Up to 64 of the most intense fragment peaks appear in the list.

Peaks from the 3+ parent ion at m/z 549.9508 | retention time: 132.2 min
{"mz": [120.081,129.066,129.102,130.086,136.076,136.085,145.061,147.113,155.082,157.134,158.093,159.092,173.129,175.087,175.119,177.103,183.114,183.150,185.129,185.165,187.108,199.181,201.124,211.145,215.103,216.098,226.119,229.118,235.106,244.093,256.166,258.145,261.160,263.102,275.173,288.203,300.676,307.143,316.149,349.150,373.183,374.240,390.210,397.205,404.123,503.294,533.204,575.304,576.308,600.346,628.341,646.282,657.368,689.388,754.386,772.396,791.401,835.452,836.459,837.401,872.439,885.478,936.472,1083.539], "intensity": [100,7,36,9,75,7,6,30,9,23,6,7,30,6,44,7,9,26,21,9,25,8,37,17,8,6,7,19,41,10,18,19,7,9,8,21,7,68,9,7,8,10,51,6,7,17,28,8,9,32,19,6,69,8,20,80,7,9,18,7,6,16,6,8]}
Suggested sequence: GSGFSLDVIDGPISQR, 99%
Modifications: none; Chemical formula: C71H114N20O25; Calculated monoisotopic mass: 1646.8264 Da; Share of listed intensity explained: 37%; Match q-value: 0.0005; Protein: Signal-induced proliferation-associated 1-like protein 1 (Sipa1l1, Q8C0T5); Neutral mass: 1646.831 Da
Annotation:
mz,ion
120.08,imm F
145.06,b2
158.09,y1-NH3
175.12,y1
300.68,y5++
316.15,SLD internal
349.15,b4
373.18,y3-NH3
390.21,y3
503.29,y4
600.35,y5
646.28,b7-H2O
657.37,y6
754.39,y7-H2O
772.40,y7
885.48,y8

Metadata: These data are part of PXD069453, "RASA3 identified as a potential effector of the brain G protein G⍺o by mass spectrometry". The sample derives from Mus musculus. Sample conditions: material: whole brain lysate immunoprecipitate; treatment: control IgG IP; extract: gel plug in-gel tryptic digest. Digest: trypsin. The measurements were made on Q Exactive Plus.